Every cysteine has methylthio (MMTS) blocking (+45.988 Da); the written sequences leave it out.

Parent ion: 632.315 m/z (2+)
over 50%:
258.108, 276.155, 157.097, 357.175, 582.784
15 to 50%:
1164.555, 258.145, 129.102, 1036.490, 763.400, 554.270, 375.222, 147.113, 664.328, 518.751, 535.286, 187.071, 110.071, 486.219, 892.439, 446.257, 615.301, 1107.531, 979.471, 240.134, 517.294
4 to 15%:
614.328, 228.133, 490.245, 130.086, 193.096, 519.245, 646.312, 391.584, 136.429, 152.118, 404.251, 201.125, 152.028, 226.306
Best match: VGAGSEVEMKEK [firm, 99%]
Modified residues: none
Share of listed intensity explained: 61%
Measured neutral mass: 1262.615 Da
Order not shown by the fragments: none
Peak labels: y1 147.11, y2 276.16, y3 404.25, y4 535.29, y5 664.33, y6 763.40, y7 892.44, y8 979.47, y8^2+ 490.25, y9 1036.49, y9^2+ 518.75, y10 1107.53, y10^2+ 554.27, y11 1164.56, y11^2+ 582.78, b2 157.10, b3 228.13, y1-NH3 130.09, y2-H2O 258.15, y5-H2O 646.31, a2 129.10

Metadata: Protease used: trypsin. Acquisition: HCD on Orbitrap Exploris 480.